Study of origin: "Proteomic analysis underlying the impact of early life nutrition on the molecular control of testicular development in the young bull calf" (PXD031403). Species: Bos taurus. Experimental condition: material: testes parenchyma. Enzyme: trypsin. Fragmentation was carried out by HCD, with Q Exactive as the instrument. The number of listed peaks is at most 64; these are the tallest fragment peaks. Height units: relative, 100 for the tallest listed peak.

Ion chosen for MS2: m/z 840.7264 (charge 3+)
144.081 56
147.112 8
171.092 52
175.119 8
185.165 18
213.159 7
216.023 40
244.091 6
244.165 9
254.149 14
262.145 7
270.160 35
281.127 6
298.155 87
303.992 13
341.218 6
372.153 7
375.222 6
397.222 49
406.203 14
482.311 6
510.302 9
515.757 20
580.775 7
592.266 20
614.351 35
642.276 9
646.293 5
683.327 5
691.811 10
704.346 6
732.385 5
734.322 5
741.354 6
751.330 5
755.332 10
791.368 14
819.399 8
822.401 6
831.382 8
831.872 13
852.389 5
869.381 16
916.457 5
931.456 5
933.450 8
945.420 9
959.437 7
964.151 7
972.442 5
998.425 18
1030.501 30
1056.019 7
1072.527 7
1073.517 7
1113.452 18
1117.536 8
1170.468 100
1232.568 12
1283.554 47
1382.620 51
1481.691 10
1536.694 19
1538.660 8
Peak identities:
| m/z | ion |
|---|---|
| 147.112 | y1 |
| 262.145 | y2 |
| 375.222 | y3 |
| 732.385 | y6 |
| 819.399 | y7 |
| 933.450 | y8 |
| 1030.501 | y9 |
| 515.757 | y9++ |
| 1117.536 | y10 |
| 1232.568 | y11 |
| 244.091 | b3 |
| 683.327 | b7 |
| 959.437 | b9 |
| 1072.527 | b10 |
Candidate: GDAPVDKFELSEDSPNSELDLDK (confidence 90%)
Formula: C107H166N26O44 | Bonds covered: 13 of 22 | Residues the ladder does not order: G1-A3, P4-K7, F8-E9, S11-E12, E18-D20